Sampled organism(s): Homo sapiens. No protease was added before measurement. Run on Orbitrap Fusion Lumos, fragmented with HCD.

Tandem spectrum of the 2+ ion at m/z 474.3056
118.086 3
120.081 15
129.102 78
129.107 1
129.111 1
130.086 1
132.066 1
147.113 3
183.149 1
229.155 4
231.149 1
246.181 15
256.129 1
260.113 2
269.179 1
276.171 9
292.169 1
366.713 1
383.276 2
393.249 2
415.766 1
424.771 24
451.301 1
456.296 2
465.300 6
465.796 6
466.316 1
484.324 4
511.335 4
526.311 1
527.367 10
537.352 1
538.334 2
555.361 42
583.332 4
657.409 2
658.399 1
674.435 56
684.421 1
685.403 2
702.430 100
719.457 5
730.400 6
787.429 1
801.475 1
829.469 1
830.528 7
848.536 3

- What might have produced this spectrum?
  RILTAFKV (confidence 99%)

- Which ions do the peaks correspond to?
  b6 702.430
a6 674.435
b5 555.361
y2 246.181
imm(F) 120.081
a5 527.367
internal FK 276.171
b7 830.528
precursor-NH3^2 465.796
precursor-H2O^2 465.300
b4 484.324
y2-NH3 229.155
y1 118.086
b6-NH3 685.403
b3 383.276
y3 393.249
b5-NH3 538.334
b7^2 415.766
b5-H2O 537.352
b4-H2O 466.316
b6-H2O 684.421
b5-H2O^2 269.179

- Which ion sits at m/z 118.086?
  m/z 118.086 corresponds to y1, i.e. the last residue (V), charge 1+.

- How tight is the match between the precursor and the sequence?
  The error is +0.3 ppm relative to the theoretical m/z of 474.3055.